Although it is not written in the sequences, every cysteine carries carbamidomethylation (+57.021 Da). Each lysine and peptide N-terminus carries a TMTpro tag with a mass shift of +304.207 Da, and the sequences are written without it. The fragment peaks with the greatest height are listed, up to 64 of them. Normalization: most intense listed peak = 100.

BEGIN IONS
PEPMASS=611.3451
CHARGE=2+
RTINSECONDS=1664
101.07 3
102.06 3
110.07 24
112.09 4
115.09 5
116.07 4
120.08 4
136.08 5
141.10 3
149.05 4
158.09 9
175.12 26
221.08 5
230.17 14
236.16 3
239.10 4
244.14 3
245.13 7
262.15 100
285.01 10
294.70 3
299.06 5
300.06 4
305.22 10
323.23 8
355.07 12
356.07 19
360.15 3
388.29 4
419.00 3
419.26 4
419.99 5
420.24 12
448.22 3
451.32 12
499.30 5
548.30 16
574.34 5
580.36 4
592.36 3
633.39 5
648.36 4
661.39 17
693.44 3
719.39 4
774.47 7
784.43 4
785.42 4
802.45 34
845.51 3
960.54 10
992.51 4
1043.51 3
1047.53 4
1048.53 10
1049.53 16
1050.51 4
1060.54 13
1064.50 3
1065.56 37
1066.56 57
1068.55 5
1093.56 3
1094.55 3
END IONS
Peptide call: DQILADSR [confident, 99%]
Modifications: only the fixed ones; Molecular formula: C45[13C]7H89N13[15N]2O18; Mass error: +5.8 ppm; Share of listed intensity explained: 44%; Bonds covered: 7 of 7; Species: Mus musculus; Precursor neutral mass: 1220.676 Da; Order taken from the database: none
Labelled peaks:
175.12	y1 +R
262.15	y2 +S
448.22	y4 +AD
802.45	y7 +QIL
420.24	b1 +D
548.30	b2 +Q
661.39	b3 +I
774.47	b4 +L
845.51	b5 +A
960.54	b6 +D
158.09	y1-NH3
244.14	y2-H2O
245.13	y2-NH3
360.15	y3-NH3
784.43	y7-H2O
785.42	y7-NH3
633.39	a3
101.07	imm(Q)
112.09	imm(R-NH3)
305.22	whole tag

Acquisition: The sample material stems from Mus musculus. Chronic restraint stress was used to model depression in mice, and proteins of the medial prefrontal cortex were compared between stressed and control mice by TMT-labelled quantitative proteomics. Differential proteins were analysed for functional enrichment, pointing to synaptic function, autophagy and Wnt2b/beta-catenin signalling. Conditions of this sample: material: medial prefrontal cortex. The peptides result from digestion with trypsin. Data acquired on Orbitrap Fusion Lumos.